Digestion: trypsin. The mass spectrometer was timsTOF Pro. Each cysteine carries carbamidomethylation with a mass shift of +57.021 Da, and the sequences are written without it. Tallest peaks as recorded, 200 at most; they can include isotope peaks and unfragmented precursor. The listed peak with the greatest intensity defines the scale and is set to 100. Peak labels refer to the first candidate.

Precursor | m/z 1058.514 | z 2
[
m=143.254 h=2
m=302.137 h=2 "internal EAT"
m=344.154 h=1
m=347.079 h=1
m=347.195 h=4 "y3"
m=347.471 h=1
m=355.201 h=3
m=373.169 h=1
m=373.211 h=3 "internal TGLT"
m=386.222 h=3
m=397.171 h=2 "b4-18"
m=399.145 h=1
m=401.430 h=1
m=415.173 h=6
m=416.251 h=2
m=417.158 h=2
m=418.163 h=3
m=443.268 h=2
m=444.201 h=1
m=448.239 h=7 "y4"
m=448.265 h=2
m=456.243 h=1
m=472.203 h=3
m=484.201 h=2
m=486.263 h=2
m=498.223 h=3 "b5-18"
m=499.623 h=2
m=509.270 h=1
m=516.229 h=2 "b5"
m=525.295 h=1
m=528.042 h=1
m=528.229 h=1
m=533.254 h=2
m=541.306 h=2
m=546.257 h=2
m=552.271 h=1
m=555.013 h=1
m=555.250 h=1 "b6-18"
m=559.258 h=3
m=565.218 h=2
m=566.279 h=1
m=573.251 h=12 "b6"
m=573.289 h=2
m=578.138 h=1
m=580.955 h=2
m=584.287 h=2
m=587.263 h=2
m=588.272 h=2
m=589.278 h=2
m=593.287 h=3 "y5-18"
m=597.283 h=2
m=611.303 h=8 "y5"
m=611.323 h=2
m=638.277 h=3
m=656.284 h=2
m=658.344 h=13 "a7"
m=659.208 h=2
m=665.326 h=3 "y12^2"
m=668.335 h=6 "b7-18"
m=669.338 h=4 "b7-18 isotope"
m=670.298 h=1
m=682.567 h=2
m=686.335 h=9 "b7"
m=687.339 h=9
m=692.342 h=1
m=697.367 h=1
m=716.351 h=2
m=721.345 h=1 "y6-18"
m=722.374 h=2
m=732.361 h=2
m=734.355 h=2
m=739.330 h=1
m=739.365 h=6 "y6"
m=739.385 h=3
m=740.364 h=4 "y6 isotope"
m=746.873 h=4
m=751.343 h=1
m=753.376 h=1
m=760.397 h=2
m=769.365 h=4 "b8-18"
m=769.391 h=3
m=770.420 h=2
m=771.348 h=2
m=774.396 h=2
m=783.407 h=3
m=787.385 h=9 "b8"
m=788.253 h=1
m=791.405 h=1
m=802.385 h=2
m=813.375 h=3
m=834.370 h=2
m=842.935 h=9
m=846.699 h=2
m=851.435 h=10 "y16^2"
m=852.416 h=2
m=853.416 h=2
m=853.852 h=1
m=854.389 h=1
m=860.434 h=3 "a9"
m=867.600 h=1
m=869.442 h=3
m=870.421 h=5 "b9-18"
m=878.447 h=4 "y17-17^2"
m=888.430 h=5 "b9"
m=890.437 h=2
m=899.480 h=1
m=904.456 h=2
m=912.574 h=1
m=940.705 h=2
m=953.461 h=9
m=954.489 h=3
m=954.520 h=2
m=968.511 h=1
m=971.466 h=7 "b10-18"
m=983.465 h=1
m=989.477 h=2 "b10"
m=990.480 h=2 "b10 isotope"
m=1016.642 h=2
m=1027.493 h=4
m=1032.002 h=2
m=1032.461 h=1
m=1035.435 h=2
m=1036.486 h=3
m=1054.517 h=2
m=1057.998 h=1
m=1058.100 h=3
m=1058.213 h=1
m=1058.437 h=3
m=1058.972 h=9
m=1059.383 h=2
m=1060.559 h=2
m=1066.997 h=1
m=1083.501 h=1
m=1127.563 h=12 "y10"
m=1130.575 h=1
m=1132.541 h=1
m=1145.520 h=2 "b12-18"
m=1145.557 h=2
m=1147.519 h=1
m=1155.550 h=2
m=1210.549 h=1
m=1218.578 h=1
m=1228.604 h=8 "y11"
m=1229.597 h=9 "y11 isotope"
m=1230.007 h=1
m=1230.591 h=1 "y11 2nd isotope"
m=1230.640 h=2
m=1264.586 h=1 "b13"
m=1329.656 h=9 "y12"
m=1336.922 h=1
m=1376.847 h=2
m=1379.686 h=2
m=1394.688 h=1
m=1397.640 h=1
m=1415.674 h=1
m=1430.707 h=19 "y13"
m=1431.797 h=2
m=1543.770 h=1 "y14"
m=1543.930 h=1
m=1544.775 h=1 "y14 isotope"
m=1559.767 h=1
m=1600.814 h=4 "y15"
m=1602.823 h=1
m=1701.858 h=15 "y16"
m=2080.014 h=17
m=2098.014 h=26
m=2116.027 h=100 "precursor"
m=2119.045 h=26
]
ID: VDEATGLTTTSSTLQYTAEK (99%)
Calculated monoisotopic mass: 2115.0219 Da; Backbone bonds with an ion: 12 of 19; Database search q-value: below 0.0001; From protein: Activated leukocyte cell adhesion molecule b (LOC115206394, A0A674EGS8); Neutral mass: 2115.013 Da